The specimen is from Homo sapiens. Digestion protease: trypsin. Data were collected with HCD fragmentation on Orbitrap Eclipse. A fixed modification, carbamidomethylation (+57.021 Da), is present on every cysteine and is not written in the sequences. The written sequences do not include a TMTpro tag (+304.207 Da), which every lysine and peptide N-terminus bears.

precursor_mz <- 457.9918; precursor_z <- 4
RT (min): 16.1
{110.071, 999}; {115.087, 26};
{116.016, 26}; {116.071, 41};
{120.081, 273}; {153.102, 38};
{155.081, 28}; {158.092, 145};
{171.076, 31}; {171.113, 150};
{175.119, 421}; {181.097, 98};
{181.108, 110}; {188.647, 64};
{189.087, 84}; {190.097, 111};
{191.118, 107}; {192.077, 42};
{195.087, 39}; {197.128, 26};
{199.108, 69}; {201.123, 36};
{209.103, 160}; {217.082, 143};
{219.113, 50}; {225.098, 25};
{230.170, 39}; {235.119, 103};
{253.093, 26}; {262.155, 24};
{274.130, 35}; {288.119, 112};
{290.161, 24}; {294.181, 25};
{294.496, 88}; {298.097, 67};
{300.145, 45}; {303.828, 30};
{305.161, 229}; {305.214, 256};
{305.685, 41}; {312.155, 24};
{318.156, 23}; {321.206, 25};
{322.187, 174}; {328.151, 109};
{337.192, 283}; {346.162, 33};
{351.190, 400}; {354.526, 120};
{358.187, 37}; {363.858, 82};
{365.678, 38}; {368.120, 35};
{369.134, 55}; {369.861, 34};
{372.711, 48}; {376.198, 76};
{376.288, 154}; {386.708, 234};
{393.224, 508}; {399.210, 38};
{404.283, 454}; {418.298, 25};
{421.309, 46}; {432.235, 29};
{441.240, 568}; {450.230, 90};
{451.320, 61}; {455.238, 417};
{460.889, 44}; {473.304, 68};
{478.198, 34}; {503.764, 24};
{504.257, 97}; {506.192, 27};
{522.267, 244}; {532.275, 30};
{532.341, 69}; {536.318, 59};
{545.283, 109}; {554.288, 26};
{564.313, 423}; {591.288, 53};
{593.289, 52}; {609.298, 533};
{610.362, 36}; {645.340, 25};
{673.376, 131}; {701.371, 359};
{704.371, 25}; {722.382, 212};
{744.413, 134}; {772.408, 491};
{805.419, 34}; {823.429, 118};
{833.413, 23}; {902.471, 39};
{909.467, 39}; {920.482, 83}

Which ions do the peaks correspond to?
175.119 y1+, 322.187 y2+, 393.224 y3+, 522.267 y4+, 609.298 y5+, 722.382 y6+, 823.429 y7+, 920.482 y8+, 404.283 b1+, 564.313 b2+, 701.371 b3+, 351.190 b3++, 772.408 b4+, 386.708 b4++, 909.467 b5+, 455.238 b5++, 303.828 b5+++, 503.764 b6++, 554.288 b7++, 369.861 b7+++, 158.092 y1-NH3+, 305.161 y2-NH3+, 376.198 y3-NH3+, 504.257 y4-H2O+, 591.288 y5-H2O+, 704.371 y6-H2O+, 805.419 y7-H2O+, 902.471 y8-H2O+, 545.283 b7-H2O++, 645.340 b9-H2O++, 376.288 a1+, 536.318 a2+, 673.376 a3+, 744.413 a4+, 171.113 internal-PT-CO, 181.097 internal-PT-H2O, 181.108 internal-HA-CO, 189.087 internal-SE-CO, 191.118 internal-AF-CO, 199.108 internal-PT, 201.123 internal-LS, 209.103 internal-HA, 217.082 internal-SE, 219.113 internal-AF, 235.119 internal-HP, 288.119 internal-SEA, 298.097 internal-CH, 346.162 internal-HAH, 369.134 internal-CHA, 506.192 internal-CHAH, 110.071 imm(H), 120.081 imm(F), 305.214 intact tag

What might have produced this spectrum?
VCHAHPTLSEAFR
How sure: 99%
Could also be: none found

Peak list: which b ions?
b1, b2, b3, b4, b5, b6 and b7.

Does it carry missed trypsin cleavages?
Count: 0.